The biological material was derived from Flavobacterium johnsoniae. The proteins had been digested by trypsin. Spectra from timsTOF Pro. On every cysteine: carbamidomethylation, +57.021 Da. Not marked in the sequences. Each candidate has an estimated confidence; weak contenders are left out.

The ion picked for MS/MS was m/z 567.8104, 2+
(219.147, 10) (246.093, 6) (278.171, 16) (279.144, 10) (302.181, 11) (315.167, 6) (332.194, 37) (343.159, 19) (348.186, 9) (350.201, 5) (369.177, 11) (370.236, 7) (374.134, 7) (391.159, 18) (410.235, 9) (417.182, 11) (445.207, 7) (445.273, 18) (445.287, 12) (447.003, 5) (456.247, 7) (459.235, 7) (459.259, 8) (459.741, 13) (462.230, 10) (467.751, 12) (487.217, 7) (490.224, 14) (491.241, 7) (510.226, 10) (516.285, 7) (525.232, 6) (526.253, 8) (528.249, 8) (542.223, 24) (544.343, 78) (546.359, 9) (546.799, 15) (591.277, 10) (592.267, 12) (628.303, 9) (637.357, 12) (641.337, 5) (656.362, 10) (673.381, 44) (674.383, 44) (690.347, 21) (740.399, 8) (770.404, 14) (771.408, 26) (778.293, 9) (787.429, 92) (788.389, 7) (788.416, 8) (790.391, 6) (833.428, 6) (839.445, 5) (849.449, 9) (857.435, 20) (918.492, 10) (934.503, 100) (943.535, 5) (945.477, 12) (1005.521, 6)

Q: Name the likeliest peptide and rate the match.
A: SLFNEVLNAK
Estimated probability: 0.99

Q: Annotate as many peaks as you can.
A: y8 = 934.50, y7 = 787.43, y5 = 544.34, y6 = 673.38, y3 = 332.19, b6 = 690.35, NEV internal = 343.16, FNE internal = 391.16, y4 = 445.27, y7-NH3 = 770.40, FNEV internal = 490.22, y8^2+ = 467.75, b5 = 591.28, b4 = 462.23, y6-NH3 = 656.36, b3 = 348.19, b4-NH3 = 445.21, y8-NH3^2+ = 459.24, NEVL internal = 456.25, y3-NH3 = 315.17

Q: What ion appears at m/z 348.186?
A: The peak at m/z 348.186 comes from b3, that is, the first 3 residues (SLF), charge 1+.

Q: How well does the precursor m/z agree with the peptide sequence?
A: Computed m/z 567.8113, giving -1.6 ppm error.

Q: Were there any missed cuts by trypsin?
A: No, none.